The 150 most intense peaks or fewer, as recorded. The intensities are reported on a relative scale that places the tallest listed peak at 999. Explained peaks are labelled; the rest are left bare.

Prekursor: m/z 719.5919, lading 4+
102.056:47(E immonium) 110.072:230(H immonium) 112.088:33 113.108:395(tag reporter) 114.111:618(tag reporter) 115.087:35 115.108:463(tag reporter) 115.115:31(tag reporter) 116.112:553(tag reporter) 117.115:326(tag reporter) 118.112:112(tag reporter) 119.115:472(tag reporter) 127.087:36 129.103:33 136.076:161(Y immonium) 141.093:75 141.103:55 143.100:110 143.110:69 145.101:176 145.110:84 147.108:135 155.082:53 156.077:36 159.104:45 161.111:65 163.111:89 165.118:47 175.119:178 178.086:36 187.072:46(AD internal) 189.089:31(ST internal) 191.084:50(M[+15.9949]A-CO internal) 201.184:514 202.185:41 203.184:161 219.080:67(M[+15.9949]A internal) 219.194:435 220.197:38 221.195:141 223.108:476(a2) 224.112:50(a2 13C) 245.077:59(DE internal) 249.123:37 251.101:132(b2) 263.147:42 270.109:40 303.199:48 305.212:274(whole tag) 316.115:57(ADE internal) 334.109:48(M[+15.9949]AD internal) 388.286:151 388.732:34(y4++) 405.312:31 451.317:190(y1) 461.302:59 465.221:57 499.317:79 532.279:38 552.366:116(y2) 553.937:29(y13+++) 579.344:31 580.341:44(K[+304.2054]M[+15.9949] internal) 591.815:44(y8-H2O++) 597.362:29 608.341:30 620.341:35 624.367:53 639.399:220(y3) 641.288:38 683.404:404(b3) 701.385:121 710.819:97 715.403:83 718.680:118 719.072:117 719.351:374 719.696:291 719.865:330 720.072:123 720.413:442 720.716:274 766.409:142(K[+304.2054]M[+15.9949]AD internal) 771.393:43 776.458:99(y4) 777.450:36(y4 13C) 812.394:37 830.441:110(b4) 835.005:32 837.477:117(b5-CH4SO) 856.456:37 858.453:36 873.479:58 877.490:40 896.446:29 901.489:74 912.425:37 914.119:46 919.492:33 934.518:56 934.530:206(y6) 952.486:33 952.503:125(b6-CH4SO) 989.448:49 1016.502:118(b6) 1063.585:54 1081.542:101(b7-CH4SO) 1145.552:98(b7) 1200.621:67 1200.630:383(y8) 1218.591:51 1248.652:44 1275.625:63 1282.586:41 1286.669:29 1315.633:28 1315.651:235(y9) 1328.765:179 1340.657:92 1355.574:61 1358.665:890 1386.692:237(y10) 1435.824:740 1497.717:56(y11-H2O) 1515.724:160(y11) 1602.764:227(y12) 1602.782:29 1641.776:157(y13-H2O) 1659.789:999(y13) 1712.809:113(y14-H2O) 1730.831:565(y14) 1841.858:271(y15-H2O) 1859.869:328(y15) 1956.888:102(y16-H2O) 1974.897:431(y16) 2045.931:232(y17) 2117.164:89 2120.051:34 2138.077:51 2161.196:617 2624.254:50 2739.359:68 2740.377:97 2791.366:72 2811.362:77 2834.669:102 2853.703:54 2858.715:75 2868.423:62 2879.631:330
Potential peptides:
1. SYK[+304.2054]M[+15.9949]ADEAGSEADHEGTHSTK[+304.2054] 99%
Modifications: an iTRAQ 8-plex tag on K3, oxidation on M4 and an iTRAQ 8-plex tag on K21
Elemental formula: C105[13C]14H187N33[15N]2O45S
Calculated monoisotopic mass: 2874.3551 Da
Precursor mass error: -5.8 ppm
Matched intensity: 52%
Cleavages seen: 17 of 20
Neutral mass: 2874.338 Da
Order not fixed by the main ion series: S1-Y2, H14-E15, G16-T17

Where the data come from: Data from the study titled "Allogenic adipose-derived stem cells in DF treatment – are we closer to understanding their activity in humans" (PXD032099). Sample organism: Homo sapiens. A non-randomized clinical trial compared topical allogeneic adipose-derived stem cells in fibrin gel with fibrin gel alone for neuropathic diabetic foot ulcers. Wound scrapings from a subset of patients in each group were collected before (day 0) and one week after (day 7) application and profiled by iTRAQ proteomics to find proteins linked to healing. Conditions of this sample: material: wound scraping; clinical group: neuropathic diabetic foot ulcer. The enzyme used for digestion was trypsin. Acquisition instrument: Q Exactive. Where isotope peaks gave a fragment's charge, it was converted to its singly charged m/z.